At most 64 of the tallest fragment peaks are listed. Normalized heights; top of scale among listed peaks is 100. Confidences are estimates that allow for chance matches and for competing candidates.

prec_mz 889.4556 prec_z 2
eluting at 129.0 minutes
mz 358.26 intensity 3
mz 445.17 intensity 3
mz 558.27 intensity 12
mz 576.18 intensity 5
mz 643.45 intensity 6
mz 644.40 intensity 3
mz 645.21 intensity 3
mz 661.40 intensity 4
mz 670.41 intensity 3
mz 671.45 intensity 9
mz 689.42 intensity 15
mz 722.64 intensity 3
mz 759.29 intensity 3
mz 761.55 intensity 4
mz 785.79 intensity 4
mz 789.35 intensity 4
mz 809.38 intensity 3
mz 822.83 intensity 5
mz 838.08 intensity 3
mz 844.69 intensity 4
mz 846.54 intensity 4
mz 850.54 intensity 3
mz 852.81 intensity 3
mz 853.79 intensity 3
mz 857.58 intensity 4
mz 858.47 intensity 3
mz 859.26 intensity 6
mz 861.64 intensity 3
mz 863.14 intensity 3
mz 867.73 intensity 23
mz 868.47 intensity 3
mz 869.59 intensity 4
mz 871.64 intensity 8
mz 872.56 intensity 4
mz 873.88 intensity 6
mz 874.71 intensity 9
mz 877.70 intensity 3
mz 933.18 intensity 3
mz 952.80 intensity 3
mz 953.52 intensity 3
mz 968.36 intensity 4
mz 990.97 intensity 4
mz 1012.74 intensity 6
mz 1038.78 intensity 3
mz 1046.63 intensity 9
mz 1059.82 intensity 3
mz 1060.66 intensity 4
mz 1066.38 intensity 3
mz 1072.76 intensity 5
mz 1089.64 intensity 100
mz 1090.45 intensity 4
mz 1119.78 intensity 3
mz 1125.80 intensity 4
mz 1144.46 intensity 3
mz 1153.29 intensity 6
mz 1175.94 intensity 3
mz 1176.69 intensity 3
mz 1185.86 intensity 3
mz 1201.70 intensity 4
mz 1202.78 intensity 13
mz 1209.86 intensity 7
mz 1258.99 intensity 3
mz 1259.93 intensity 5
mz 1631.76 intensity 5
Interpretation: SMDELLPVFEK[Carbamyl]EGIK
Reliability: long shot, 30%
Next best: SMDELLPVFEKEGIK[Carbamyl], long shot, 10%
Assigned peaks, taking the likeliest candidate:
  445.17 b4-H2O
  558.27 b5-H2O
  576.18 b5
  661.40 a6
  671.45 b6-H2O
  689.42 b6
  1089.64 y9
  1090.45 y9 isotope
  1202.78 y10
  1631.76 b14

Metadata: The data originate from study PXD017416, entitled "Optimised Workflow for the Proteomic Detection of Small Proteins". Species sampled: Bacillus subtilis subsp. subtilis str. 168. Experimental condition: strain: 168 trp+; material: cells; extract: Lys-C digest; method: LTQ Orbitrap Elite, CID. Fragmentation technique: CID. The fragment scans are low resolution (about ±0.5 m/z).